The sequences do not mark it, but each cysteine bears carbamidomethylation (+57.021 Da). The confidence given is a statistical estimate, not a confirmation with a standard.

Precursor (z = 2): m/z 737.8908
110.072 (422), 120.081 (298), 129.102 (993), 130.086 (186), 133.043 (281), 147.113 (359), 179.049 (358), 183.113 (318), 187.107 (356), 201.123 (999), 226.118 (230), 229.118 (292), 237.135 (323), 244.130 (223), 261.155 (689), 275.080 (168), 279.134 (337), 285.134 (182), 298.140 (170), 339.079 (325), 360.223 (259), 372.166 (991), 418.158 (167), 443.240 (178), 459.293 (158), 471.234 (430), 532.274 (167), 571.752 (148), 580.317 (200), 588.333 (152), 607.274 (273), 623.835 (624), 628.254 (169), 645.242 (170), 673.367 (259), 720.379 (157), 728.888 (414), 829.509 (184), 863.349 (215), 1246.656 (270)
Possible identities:
1. EVSTNDLKEVVNK (prob. 0.99)
Chemical formula: C62H107N17O24
Theoretical neutral mass: 1473.7675 Da
Error: -0.3 ppm
Bonds covered: 9 of 12
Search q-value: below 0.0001
Protein: Small ribosomal subunit protein eS1 (v1g242621, A7S3J7)
Protein positions: 174-186
Observed mass: 1473.767 Da
Residues the ladder does not order: T4-D6, L7-K8
Peak assignments: a2+ = 201.123; y1-H2O+ = 129.102; y2+ = 261.155; y11++ = 623.835; p-H2O++ = 728.888; y1+ = 147.113; internal VS = 187.107; b2+ = 229.118; y11+ = 1246.656; y3+ = 360.223; y12++ = 673.367; y2-NH3+ = 244.130; y10++ = 580.317; y1-NH3+ = 130.086; y7+ = 829.509; b3-H2O+ = 298.140; b6-H2O+ = 628.254; internal STND = 418.158; y4+ = 459.293; y5+ = 588.333

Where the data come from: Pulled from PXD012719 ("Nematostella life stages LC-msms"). The sample was obtained from Nematostella vectensis. The proteins had been digested by trypsin. Recorded with HCD fragmentation (instrument: Q Exactive).